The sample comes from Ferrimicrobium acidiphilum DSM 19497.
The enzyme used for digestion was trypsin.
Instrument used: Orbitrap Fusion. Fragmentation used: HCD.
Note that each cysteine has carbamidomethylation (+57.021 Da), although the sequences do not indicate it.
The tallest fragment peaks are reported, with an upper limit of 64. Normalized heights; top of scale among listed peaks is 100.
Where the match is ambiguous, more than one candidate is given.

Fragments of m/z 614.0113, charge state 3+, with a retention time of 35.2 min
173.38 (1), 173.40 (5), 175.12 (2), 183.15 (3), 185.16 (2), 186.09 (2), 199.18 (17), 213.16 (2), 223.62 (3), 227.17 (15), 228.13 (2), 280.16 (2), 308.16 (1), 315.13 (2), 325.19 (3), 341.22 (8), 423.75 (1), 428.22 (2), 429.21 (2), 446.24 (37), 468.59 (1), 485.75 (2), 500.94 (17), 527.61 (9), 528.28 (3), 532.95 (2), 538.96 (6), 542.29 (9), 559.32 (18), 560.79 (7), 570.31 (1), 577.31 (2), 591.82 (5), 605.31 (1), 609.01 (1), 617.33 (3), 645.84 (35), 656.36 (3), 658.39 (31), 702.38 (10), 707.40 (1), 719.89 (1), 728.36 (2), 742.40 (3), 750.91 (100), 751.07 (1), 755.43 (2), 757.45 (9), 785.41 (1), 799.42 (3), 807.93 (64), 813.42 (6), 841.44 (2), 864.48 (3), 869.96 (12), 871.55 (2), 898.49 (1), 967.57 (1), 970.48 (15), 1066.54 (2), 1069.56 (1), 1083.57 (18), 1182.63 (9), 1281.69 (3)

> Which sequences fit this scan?
ANELGKDIELVVLPSSR (confidence 99%)

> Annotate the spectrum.
175.12 (y1) | 186.09 (b2) | 223.62 (y4(2+)) | 280.16 (y5(2+)) | 315.13 (b3) | 428.22 (b4) | 429.21 (y4-17) | 446.24 (y4) | 485.75 (b9(2+)) | 542.29 (b10(2+)) | 559.32 (y5) | 591.82 (b11(2+)) | 658.39 (y6) | 728.36 (b7) | 757.45 (y7) | 841.44 (b8) | 970.48 (b9) | 1066.54 (b10-17) | 1083.57 (b10) | 1182.63 (b11) | 1281.69 (b12)

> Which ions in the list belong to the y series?
y1, y4, y5, y6 and y7.

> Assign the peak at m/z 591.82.
The peak at m/z 591.82 is assigned to b11(2+), which represents the first 11 residues (ANELGKDIELV), charge 2+.